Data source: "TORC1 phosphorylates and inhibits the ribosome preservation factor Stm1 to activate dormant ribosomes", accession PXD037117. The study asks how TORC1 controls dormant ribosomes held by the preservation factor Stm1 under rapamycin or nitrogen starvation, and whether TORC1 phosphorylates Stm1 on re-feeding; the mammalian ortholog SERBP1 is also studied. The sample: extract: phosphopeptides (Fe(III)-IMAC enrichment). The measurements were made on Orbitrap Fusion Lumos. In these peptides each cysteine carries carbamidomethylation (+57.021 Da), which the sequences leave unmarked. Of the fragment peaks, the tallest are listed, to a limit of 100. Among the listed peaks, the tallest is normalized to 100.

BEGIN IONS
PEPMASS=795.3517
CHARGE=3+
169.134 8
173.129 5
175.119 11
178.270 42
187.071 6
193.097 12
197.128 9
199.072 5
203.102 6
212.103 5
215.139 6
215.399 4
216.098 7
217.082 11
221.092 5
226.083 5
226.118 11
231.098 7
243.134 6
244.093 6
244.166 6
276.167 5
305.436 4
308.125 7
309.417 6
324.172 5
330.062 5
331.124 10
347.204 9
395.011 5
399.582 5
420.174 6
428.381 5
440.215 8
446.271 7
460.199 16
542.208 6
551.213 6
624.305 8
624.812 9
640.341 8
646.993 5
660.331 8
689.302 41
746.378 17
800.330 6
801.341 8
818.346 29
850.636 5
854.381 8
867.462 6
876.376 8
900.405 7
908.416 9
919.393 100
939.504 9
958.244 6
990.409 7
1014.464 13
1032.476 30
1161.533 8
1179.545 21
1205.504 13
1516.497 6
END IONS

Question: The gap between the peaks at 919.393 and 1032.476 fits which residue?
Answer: A residue mass of 113.084, that of leucine or isoleucine (L/I), matches the observed gap of 113.083.

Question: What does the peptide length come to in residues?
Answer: 20 residues in total.

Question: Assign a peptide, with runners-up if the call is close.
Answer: GYSENPVENSQFLTEY[Phospho]VATR
Match confidence: 99%

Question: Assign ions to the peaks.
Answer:
175.119  y1+
276.167  y2+
347.204  y3+
446.271  y4+
689.302  y5+
818.346  y6+
919.393  y7+
460.199  y7++
1032.476  y8+
1179.545  y9+
221.092  b2+
308.125  b3+
551.213  b5+
876.376  b8+
990.409  b9+
1205.504  b11+
800.330  y6-H2O+
1014.464  y8-H2O+
1161.533  y9-H2O+
908.416  y15-H2O++
193.097  a2+
169.134  int. PV-CO
197.128  int. PV
199.072  int. SE-H2O
203.102  int. TE-CO
212.103  int. NP
215.139  int. LT
216.098  int. SQ
217.082  int. SE
226.083  int. EN-H2O
231.098  int. TE
244.093  int. EN
331.124  int. SEN
440.215  int. ENPV